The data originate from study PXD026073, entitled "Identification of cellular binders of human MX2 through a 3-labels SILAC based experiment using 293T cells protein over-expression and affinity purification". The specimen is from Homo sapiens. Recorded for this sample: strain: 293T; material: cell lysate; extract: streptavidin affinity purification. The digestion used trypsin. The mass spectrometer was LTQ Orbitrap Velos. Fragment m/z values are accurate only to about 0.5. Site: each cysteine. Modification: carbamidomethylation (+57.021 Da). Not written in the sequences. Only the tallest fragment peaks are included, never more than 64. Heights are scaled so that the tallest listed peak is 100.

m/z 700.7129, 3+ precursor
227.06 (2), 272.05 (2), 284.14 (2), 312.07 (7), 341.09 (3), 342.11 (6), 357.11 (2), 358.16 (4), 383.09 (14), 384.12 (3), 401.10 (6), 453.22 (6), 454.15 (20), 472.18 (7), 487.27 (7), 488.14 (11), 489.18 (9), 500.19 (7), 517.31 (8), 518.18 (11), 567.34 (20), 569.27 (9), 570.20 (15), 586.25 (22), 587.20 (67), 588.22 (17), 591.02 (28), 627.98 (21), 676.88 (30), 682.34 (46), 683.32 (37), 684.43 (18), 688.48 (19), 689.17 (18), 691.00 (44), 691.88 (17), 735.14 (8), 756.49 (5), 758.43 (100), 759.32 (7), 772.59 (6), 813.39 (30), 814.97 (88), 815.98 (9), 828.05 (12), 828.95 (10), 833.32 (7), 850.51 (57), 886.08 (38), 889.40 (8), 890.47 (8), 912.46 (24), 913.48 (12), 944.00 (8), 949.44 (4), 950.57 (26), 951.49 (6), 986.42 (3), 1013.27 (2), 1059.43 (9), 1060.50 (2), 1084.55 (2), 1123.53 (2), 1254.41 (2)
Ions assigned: y7(2+) = 488.14, y10(2+) = 676.88, y12(2+) = 814.97, y13(2+) = 850.51, y14(2+) = 886.08, y14(3+) = 591.02, y15(2+) = 950.57, y16(2+) = 986.42, b4 = 401.10, b5 = 472.18, b3-H2O = 312.07, b4-H2O = 383.09, b5-H2O = 454.15, y11(2+) or b13(2+) = 758.43, b4-H2O iso1 = 384.12
Peptide call: EAEAAIYHLQLFEELR(+6)R(+6)
How sure: very high
Modified residues: a heavy SILAC label on R16 and a heavy SILAC label on R17
Calculated monoisotopic mass: 2099.1202 Da
Share of listed intensity explained: 41%
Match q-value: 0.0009
From protein: Pyruvate kinase PKM (PKM, P14618)
Protein positions: 384-400
Protein's organism: Homo sapiens
Stretches of unproven order: I6-Y7, H8-Q10, L11-R17